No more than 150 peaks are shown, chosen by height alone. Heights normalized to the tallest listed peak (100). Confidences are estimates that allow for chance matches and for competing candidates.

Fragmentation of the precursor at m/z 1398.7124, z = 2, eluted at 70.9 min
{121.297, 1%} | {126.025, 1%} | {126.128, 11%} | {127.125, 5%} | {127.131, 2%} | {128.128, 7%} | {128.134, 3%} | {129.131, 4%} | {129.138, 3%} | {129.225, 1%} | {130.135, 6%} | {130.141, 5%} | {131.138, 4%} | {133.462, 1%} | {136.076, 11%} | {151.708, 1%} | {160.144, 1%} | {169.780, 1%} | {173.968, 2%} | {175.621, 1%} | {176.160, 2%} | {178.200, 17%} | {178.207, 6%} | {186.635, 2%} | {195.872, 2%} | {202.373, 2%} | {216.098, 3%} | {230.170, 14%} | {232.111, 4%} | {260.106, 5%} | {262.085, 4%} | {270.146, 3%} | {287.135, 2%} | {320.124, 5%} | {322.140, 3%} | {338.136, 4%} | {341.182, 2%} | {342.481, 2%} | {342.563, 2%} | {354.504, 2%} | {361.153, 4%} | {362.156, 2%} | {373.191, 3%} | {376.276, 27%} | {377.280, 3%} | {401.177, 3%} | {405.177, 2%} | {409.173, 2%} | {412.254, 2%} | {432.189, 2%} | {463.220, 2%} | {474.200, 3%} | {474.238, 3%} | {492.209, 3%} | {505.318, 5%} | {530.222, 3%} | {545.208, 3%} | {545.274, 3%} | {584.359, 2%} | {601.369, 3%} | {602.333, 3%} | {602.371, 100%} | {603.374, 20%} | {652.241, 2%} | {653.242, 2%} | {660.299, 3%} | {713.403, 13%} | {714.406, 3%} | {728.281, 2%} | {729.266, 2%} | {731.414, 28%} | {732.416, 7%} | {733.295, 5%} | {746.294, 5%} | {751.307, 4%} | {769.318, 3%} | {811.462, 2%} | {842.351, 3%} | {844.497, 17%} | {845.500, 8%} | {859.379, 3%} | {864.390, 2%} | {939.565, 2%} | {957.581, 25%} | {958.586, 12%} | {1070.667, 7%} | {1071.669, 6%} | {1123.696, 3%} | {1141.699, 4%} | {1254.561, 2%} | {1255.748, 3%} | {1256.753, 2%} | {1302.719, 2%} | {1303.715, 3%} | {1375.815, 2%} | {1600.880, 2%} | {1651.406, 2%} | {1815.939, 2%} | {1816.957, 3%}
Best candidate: SSYATC[+57.0215]VLVSEENTNAIIIEPEK[+229.1629] (99%)
Modifications: carbamidomethylation on C6 and a TMT 6/10/11-plex tag on K23
Calculated monoisotopic mass: 2795.4102 Da
Error: +0.0 ppm
Share of listed intensity explained: 80%
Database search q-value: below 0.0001
Precursor neutral mass: 2795.410 Da
Order not shown by the fragments: S1-Y3, T5-V7, L8-V9, S10-T14
Ion assignments: 602.371 y3, 731.414 y4, 376.276 y1, 957.581 y6, 603.374 y3 13C, 844.497 y5, 230.170 whole tag, 713.403 y4-H2O, 958.586 y6 13C, 126.128 tag reporter, 136.076 imm. Y, 845.500 y5 13C, 732.416 y4 13C, 1070.667 y7, 128.128 tag reporter, 130.135 tag reporter, 1071.669 y7 13C, 260.106 int(C[+57.0215]V), 127.125 tag reporter, 505.318 y2, 320.124 b3-H2O, 130.141 tag reporter, 131.138 tag reporter, 361.153 int(TC[+57.0215]V), 1141.699 y8, 232.111 int(C[+57.0215]V-CO), 262.085 int(TC[+57.0215]), 129.131 tag reporter, 338.136 b3, 751.307 b7-H2O, 474.238 int(TC[+57.0215]VL), 373.191 int(C[+57.0215]VL), 769.318 b7, 129.138 tag reporter, 377.280 y1 13C, 1816.957 y14 13C, 322.140 int(SYA), 128.134 tag reporter, 492.209 b5-H2O, 401.177 int(NTNA), 714.406 y4-H2O 13C, 1123.696 y8-H2O, 216.098 int(NT), 1255.748 y9, 127.131 tag reporter, 287.135 int(TNA), 1256.753 y9 13C, 864.390 b8-H2O, 1815.939 y14, 409.173 b4, 652.241 b6-H2O, 584.359 y3-H2O, 412.254 int(NAII), 362.156 int(TC[+57.0215]V) 13C, 939.565 y6-H2O, 653.242 b6-H2O 13C, 432.189 int(ATC[+57.0215]V)

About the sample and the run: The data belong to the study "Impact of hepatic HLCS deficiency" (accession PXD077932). The origin of the sample is Mus musculus. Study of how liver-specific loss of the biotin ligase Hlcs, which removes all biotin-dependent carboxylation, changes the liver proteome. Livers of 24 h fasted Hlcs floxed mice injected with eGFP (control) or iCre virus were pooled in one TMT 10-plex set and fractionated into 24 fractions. The sample: run type: fraction series; material: liver; genotype: Hlcs floxed; time: 24 h fasted; tmt mix: eGFP-injected control and iCre-injected Hlcs liver knockout; fraction: 21. The proteins were cleaved with trypsin. Instrument: Orbitrap Fusion Lumos, HCD.